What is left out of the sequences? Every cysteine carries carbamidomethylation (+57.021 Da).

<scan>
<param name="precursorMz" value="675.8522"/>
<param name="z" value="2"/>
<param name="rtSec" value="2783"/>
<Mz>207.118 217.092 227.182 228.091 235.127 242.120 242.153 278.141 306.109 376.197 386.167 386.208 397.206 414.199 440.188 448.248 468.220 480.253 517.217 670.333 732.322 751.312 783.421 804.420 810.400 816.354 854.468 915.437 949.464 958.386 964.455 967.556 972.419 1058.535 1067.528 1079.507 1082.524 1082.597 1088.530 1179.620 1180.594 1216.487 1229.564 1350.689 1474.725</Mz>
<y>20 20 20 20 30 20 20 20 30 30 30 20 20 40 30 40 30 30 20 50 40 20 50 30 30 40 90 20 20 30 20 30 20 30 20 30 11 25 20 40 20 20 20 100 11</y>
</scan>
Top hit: GNPDIALHFNPR
Probability correct: 0.99
Other possibilities: none
Explained intensity: 32%; Cleavages seen: 7 of 11; Observed mass: 1349.690 Da
Interpreted peaks:
1350.689,precursor
854.468,y7
670.333,y5
783.421,y6
1179.620,y10
967.556,y8
1079.507,b10
397.206,int(PDIA)
386.208,y3

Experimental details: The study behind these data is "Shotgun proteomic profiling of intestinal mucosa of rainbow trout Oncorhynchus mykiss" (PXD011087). The sample was taken from Oncorhynchus mykiss. Enzyme used for proteolysis: trypsin. The instrument was TripleTOF 5600.